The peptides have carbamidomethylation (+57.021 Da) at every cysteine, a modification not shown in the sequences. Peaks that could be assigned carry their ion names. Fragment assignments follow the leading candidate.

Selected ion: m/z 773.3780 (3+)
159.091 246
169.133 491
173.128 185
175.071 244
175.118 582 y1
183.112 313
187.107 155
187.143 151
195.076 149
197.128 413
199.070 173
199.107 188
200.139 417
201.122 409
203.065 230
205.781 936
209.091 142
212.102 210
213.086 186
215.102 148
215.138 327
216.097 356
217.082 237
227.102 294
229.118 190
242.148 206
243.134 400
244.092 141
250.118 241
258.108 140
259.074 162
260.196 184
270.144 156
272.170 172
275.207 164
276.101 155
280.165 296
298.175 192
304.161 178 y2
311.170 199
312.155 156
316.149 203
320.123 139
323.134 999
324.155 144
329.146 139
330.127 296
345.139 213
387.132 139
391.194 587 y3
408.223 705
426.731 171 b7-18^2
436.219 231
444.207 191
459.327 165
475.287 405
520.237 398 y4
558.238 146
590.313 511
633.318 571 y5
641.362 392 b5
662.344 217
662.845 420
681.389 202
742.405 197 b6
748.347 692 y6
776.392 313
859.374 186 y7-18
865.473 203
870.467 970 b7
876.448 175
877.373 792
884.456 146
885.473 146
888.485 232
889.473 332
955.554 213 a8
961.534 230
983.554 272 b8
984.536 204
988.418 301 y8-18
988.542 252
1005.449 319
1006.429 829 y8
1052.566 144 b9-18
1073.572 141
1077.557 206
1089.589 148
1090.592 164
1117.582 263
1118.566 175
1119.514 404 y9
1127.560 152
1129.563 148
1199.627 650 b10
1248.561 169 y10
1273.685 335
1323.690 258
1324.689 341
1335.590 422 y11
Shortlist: {"IRELETQISELQ[Deamidated]EDLESER": "almost certain"}
Modified residues: deamidation on Q12
Molecular formula: C96H160N26O40
Theoretical neutral mass: 2317.1285 Da
Precursor error: -7.0 ppm
Explained intensity: 29%
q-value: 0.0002
Species: Mus musculus

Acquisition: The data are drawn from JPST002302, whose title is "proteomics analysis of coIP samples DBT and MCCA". The analysed material came from Mus musculus. Sample conditions: genotype: wild type; treatment: anti-MCCA antibody pull-down. The protease used was trypsin. Spectra from Q Exactive, fragmentation method HCD.